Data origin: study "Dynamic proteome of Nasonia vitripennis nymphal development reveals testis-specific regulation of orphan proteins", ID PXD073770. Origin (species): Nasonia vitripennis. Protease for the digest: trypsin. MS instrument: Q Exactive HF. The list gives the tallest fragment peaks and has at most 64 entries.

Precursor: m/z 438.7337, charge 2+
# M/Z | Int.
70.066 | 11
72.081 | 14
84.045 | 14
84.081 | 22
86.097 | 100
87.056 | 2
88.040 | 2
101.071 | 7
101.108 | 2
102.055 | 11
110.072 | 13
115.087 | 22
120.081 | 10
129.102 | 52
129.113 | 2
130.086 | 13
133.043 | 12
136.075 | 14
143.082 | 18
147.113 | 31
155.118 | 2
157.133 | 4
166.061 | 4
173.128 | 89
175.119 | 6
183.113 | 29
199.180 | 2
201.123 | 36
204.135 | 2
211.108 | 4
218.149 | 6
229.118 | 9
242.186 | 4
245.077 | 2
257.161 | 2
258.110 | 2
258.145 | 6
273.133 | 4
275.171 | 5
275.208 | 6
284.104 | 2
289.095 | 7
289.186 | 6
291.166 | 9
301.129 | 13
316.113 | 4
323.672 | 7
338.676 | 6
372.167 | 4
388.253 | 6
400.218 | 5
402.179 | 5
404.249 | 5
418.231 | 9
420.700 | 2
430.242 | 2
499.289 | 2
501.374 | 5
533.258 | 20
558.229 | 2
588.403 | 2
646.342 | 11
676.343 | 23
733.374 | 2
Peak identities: imm Q-17 84.045; imm K-17 84.081; imm L/I 86.097; imm Q 101.071; imm K 101.108; y1-18 129.102; y1-17 130.086; imm C(cam) 133.043; y1 147.113; a2 173.128; b2-18 183.113; b2 201.123; y2-18 257.161; y2-17 258.145; y2 275.171; C(cam)Q internal 289.095; y5(2+) 338.676; y3 388.253; LC(cam)Q internal 402.179; y4-17 499.289; y5 676.343
Putative peptide: SLC(cam)QLQK
Probability correct: 95%
Molecular formula: C36H65N11O12S | Calculated monoisotopic mass: 875.4535 Da | Mass error: -0.7 ppm | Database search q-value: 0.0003 | Protein match: Kazal-like domain-containing protein (100118593, A0A7M7HE12) | Protein's organism: Nasonia vitripennis | Measured neutral mass: 875.453 Da
Another precursor seems to contribute: AADDVISGK, 2+, precursor 438.23. Ions: b2 143.082; y2 204.135; b3 258.110; y3 291.166; y4 404.249; y7 733.374